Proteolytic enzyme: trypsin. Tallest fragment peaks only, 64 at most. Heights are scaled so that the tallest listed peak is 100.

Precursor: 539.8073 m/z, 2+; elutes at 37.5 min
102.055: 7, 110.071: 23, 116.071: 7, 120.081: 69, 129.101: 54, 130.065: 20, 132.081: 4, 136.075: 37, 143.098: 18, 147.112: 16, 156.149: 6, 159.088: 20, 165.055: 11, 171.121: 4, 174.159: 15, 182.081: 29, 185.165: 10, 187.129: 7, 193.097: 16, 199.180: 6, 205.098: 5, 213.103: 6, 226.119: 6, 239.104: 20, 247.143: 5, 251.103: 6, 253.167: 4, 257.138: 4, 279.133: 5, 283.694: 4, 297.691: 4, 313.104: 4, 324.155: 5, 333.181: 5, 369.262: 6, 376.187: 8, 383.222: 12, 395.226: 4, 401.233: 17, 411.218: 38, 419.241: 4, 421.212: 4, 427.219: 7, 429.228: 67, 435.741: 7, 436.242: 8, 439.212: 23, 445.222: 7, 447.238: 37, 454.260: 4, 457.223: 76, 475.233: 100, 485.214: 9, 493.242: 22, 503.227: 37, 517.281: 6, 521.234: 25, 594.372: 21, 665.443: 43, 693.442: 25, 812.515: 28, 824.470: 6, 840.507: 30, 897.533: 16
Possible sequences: {"LVRPQVFGY": "98%"}
Molecular formula: C52H79N13O12
Precursor error: +2.7 ppm
Share of listed intensity explained: 29%
Cleavages seen: 5 of 8
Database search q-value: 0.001
Precursor neutral mass: 1077.600 Da
Cleavage: one end was not made by the enzyme
Order not shown by the fragments: L1-R3, P4-Q5
Annotation:
102.055: 7 "unknown", 110.071: 23 "unknown", 116.071: 7 "unknown", 120.081: 69 "imm F", 129.101: 54 "unknown", 130.065: 20 "unknown", 132.081: 4 "unknown", 136.075: 37 "imm Y", 143.098: 18 "unknown", 147.112: 16 "unknown", 156.149: 6 "unknown", 159.088: 20 "unknown", 165.055: 11 "unknown", 171.121: 4 "unknown", 174.159: 15 "unknown", 182.081: 29 "y(1)", 185.165: 10 "a(2)", 187.129: 7 "unknown", 193.097: 16 "unknown", 199.180: 6 "unknown", 205.098: 5 "unknown", 213.103: 6 "unknown", 226.119: 6 "unknown", 239.104: 20 "y(2)", 247.143: 5 "unknown", 251.103: 6 "unknown", 253.167: 4 "unknown", 257.138: 4 "unknown", 279.133: 5 "unknown", 283.694: 4 "unknown", 297.691: 4 "b(5)++", 313.104: 4 "unknown", 324.155: 5 "unknown", 333.181: 5 "unknown", 369.262: 6 "b(3)", 376.187: 8 "unknown", 383.222: 12 "unknown", 395.226: 4 "unknown", 401.233: 17 "unknown", 411.218: 38 "unknown", 419.241: 4 "unknown", 421.212: 4 "unknown", 427.219: 7 "unknown", 429.228: 67 "unknown", 435.741: 7 "unknown", 436.242: 8 "unknown", 439.212: 23 "unknown", 445.222: 7 "unknown", 447.238: 37 "unknown", 454.260: 4 "unknown", 457.223: 76 "unknown", 475.233: 100 "unknown", 485.214: 9 "unknown", 493.242: 22 "unknown", 503.227: 37 "unknown", 517.281: 6 "unknown", 521.234: 25 "unknown", 594.372: 21 "b(5)", 665.443: 43 "a(6)", 693.442: 25 "b(6)", 812.515: 28 "a(7)", 824.470: 6 "unknown", 840.507: 30 "b(7)", 897.533: 16 "b(8)"